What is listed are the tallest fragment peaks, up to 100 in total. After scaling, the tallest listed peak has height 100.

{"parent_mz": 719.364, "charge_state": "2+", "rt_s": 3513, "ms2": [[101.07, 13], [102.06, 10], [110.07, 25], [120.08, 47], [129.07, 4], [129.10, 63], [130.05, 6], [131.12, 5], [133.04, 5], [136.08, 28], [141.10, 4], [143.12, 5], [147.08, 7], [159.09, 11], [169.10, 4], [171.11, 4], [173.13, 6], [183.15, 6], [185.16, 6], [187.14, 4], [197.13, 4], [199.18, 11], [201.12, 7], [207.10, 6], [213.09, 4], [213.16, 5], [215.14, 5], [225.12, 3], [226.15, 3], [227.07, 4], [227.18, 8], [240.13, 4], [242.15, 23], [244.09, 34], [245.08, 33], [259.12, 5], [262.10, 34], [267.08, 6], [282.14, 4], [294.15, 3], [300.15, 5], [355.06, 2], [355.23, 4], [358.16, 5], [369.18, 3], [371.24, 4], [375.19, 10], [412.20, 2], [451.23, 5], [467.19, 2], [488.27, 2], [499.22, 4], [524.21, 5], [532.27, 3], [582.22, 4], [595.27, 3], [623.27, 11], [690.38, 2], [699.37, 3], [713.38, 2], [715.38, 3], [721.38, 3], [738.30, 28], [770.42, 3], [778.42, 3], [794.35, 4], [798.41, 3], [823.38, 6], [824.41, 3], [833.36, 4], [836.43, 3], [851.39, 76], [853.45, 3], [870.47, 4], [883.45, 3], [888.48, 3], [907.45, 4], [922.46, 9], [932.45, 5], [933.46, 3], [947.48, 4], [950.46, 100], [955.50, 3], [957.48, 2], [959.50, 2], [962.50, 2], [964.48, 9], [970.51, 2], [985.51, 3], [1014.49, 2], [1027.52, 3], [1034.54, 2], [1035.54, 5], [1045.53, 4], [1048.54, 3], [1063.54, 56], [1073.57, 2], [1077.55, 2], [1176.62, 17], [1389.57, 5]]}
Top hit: GVHDDVDIVLLQD (very high)
Mods: none; Molecular formula: C62H100N16O23; Monoisotopic mass: 1436.7147 Da; Explained intensity: 63%; Bonds covered: 8 of 12; Protein: Costars family protein ABRACL (Abracl, Q4KML4); Protein positions: 69-81; Neutral mass: 1436.713 Da
Identified fragments: y2 at 262.10, y3 at 375.19, y4 at 488.27, b3 at 294.15, b5 at 524.21, b6 at 623.27, b7 at 738.30, b8 at 851.39, b9 at 950.46, b10 at 1063.54, b10++ at 532.27, b11 at 1176.62, y2-H2O at 244.09, y2-NH3 at 245.08, y3-NH3 at 358.16, b9-H2O at 932.45, b10-H2O at 1045.53, a2 at 129.10, a9 at 922.46, a10 at 1035.54, int IV-CO at 185.16, int LL-CO at 199.18, int IV at 213.16, int LL at 227.18, int LQ at 242.15, int LLQ at 355.23, int VHDD at 467.19, Q immonium at 101.07, H immonium at 110.07

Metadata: This one is from Mus musculus. Recorded for this sample: extract: 80% acetonitrile supernatant, HLB solid phase extraction, reduced and alkylated peptides. The experiment did not involve protease digestion of the sample. Note that the instrument was Q Exactive.